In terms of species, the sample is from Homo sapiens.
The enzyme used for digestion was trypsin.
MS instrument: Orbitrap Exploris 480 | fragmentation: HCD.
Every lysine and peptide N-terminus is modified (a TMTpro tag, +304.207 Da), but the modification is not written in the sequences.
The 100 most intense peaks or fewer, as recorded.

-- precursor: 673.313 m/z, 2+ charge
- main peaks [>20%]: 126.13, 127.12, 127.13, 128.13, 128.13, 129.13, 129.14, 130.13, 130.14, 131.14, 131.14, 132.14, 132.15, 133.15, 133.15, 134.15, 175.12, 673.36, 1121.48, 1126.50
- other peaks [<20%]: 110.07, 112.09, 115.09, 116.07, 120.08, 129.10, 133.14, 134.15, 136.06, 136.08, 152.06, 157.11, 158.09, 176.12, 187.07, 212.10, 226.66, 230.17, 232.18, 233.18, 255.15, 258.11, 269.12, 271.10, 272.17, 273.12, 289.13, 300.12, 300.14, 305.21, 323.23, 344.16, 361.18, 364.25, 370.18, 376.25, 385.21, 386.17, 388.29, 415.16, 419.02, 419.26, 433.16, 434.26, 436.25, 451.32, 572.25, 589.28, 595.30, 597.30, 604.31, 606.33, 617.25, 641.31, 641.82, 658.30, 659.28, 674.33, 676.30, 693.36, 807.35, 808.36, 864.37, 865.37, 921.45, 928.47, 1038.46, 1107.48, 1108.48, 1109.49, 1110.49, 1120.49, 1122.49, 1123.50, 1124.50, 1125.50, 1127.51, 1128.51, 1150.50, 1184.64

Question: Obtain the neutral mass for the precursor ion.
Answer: 1344.611 Da, calculated as (m/z − 1.00728) × 2.

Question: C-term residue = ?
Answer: Arginine, symbol R.

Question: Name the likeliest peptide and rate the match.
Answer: SM(+15.99)MSPMADR
Probability correct: 90%
Other candidates: SMM(+15.99)SPMADR [5%]
Positional isomers that this scan does not fully resolve.

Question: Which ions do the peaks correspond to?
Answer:
immonium R-NH3: 112.09
reporter ion: 126.13
reporter ion: 127.12
reporter ion: 127.13
reporter ion: 128.13
reporter ion: 128.13
reporter ion: 129.13
reporter ion: 129.14
reporter ion: 130.13
reporter ion: 130.14
reporter ion: 131.14
reporter ion: 131.14
reporter ion: 132.14
reporter ion: 132.15
reporter ion: 133.14
reporter ion: 133.15
reporter ion: 133.15
reporter ion: 134.15
reporter ion: 134.15
y1-H2O: 157.11
y1-NH3: 158.09
y1: 175.12
y1 13C: 176.12
y2-NH3: 273.12
int PMA: 300.14
intact tag: 305.21
y3-NH3: 344.16
y3: 361.18
a1: 364.25
int PMAD: 415.16
y5-NH3: 572.25
y5: 589.28
b3-CH4SO: 606.33
parent-CH4SO++: 641.31
parent-CH4SO++ 13C: 641.82
y6-H2O: 658.30
y6-NH3: 659.28
y6: 676.30
b4-CH4SO: 693.36
y7: 807.35
y7 13C: 808.36
b6-CH4SO: 921.45

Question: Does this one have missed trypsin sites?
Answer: Count: 0.

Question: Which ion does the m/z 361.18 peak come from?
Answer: The ion observed at m/z 361.18 is y3. It represents the last 3 residues (ADR), charge 1+.

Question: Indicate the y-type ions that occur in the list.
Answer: y1, y3, y5, y6 and y7.

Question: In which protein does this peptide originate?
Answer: Protein SON (SON, P18583), residues 1073 to 1081.